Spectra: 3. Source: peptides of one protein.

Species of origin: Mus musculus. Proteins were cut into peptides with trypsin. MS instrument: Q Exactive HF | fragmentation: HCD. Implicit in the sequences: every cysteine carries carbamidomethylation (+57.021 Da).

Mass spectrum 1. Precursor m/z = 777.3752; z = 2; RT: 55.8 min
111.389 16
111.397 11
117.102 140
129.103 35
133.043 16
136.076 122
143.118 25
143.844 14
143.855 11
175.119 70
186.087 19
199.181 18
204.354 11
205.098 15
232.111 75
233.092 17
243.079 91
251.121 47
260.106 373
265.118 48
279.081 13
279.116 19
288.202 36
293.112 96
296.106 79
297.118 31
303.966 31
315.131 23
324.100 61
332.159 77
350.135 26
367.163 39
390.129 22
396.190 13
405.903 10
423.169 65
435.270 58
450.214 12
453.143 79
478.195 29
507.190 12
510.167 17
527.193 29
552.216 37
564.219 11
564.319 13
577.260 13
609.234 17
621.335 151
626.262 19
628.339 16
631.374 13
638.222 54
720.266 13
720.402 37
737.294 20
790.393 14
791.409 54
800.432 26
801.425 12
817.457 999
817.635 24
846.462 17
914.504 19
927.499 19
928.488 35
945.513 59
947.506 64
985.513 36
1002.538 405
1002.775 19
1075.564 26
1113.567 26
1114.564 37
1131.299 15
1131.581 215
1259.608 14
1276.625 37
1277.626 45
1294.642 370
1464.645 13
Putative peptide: VCYEGQPVGEFIR, probability 0.99
Fragment assignments: {"immonium C(cam)": 133.04, "immonium Y": 136.08, "y1": 175.12, "internal GQ": 186.09, "a2": 232.11, "b2": 260.11, "internal YE-CO": 265.12, "y2": 288.20, "internal YE": 293.11, "internal CY-CO": 296.11, "internal EGQ-H2O": 297.12, "internal EGQ": 315.13, "internal CY": 324.10, "internal YEG": 350.14, "b3": 423.17, "y3": 435.27, "internal CYE": 453.14, "internal YEGQ": 478.20, "internal CYEG": 510.17, "b4": 552.22, "y4": 564.32, "b5": 609.23, "y5": 621.34, "b6-NH3": 720.27, "y6": 720.40, "b6": 737.29, "y7-NH3": 800.43, "y7": 817.46, "y8-H2O": 927.50, "y8-NH3": 928.49, "y8": 945.51, "y9-NH3": 985.51, "y9": 1002.54, "y10-H2O": 1113.57, "y10-NH3": 1114.56, "y10": 1131.58, "y11-H2O": 1276.63, "y11-NH3": 1277.63, "y11": 1294.64}

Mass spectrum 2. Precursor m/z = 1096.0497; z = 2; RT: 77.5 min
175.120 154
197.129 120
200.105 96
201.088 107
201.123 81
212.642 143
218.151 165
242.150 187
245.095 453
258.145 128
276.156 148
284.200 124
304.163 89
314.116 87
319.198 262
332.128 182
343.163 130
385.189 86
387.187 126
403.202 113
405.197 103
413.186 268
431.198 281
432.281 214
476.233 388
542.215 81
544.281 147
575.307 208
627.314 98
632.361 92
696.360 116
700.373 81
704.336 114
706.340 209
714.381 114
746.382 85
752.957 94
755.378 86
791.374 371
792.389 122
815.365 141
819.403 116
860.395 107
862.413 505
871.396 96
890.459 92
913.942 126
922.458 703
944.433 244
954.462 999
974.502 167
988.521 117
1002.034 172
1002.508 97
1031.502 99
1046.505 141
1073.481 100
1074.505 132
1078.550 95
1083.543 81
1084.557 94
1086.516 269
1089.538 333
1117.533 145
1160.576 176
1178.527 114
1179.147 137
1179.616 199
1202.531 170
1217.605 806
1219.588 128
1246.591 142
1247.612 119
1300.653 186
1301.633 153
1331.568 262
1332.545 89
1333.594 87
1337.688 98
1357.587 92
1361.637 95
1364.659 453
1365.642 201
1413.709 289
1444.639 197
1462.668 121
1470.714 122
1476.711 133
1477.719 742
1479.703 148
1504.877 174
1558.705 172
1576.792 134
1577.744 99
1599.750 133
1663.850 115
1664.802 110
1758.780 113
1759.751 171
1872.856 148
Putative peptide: LGIPM[+15.9949]SVLM[+15.9949]GANIASEVAEEK, probability 0.99
Fragment assignments: {"y2-H2O": 258.15, "y2": 276.16, "b3": 284.20, "internal PM[+15.9949]S-H2O": 314.12, "internal PM[+15.9949]S": 332.13, "y3-H2O": 387.19, "y3": 405.20, "internal PM[+15.9949]SV": 431.20, "y4": 476.23, "internal PM[+15.9949]SVL": 544.28, "y5": 575.31, "y6": 704.34, "b7": 714.38, "y7": 791.37, "y8": 862.41, "y18-CH4SO^2": 922.46, "y18^2": 954.46, "b9": 974.50, "b11-H2O": 1084.56, "y10": 1089.54, "y11": 1160.58, "y12": 1217.61, "y13": 1364.66, "b15-NH3": 1470.71, "y14": 1477.72, "y15": 1576.79, "b16-NH3": 1599.75, "y16": 1663.85}

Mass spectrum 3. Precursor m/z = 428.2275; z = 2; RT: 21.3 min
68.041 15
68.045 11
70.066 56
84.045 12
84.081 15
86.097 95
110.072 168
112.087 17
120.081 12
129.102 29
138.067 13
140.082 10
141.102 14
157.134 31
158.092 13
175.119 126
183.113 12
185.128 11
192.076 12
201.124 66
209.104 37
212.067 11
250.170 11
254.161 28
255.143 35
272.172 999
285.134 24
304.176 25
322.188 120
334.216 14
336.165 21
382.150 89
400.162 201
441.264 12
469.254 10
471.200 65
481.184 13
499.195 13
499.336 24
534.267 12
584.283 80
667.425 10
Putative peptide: LAHFDPR, probability 0.99
Fragment assignments: {"immonium P": 70.07, "immonium L/I": 86.10, "immonium H": 110.07, "immonium R-NH3": 112.09, "immonium F": 120.08, "a2": 157.13, "y1-NH3": 158.09, "y1": 175.12, "b2": 185.13, "internal AH": 209.10, "y2-H2O": 254.16, "y2-NH3": 255.14, "y2": 272.17, "internal HF": 285.13, "b3-H2O": 304.18, "b3": 322.19, "y5^2": 336.17, "internal HFD": 400.16, "a4": 441.26, "b4": 469.25, "internal AHFD": 471.20, "y4": 534.27, "b5": 584.28}

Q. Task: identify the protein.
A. Glycerol-3-phosphate dehydrogenase [NAD(+)], cytoplasmic (Gpd1, P13707).

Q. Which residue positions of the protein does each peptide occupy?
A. LAHFDPR (29-35), LGIPMSVLMGANIASEVAEEK (140-160), VCYEGQPVGEFIR (328-340).

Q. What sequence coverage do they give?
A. Together they cover 41 out of 349 residues (12%).